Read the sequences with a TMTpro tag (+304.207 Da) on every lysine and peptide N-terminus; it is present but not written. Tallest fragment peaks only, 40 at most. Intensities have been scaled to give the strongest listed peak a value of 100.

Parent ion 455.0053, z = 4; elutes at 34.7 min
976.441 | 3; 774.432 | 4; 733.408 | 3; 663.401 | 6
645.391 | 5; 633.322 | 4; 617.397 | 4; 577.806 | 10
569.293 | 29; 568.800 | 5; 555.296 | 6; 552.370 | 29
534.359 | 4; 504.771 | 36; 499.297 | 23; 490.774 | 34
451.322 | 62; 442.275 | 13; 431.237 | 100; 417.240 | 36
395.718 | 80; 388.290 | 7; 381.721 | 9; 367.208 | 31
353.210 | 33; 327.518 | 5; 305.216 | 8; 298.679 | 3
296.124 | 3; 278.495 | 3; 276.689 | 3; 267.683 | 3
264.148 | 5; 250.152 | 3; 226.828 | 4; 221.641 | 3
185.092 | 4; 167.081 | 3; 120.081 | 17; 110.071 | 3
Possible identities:
- HGPHGAFEQTK (confidence 0.99)
Modifications: only the fixed ones
Chemical formula: C69[13C]14H127N19[15N]4O22
Precursor mass error: +2.4 ppm
Matched intensity: 73%
Precursor neutral mass: 1815.992 Da
Order not shown by the fragments: none
Labelled peaks: y1 at 451.322, y2 at 552.370, y2^2 at 276.689, b1 at 442.275, b1^2 at 221.641, b2 at 499.297, b2^2 at 250.152, b3^2 at 298.679, b4 at 733.408, b4^2 at 367.208, b5^2 at 395.718, b5^3 at 264.148, b6^2 at 431.237, b7^2 at 504.771, b8^2 at 569.293, b9^2 at 633.322, y2-18 at 534.359, y2-18^2 at 267.683, y3-17 at 663.401, H immonium at 110.071, F immonium at 120.081, whole tag at 305.216

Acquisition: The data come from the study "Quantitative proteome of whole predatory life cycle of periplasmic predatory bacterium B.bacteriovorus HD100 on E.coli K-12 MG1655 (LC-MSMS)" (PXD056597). Organism(s): Bdellovibrio bacteriovorus HD100. The sample: strain: HD100 and K-12 MG1655; material: cell pellet; genotype: wild type; medium: Ca/HEPES buffer. Proteins were cut into peptides with trypsin. Run on Orbitrap Fusion Lumos.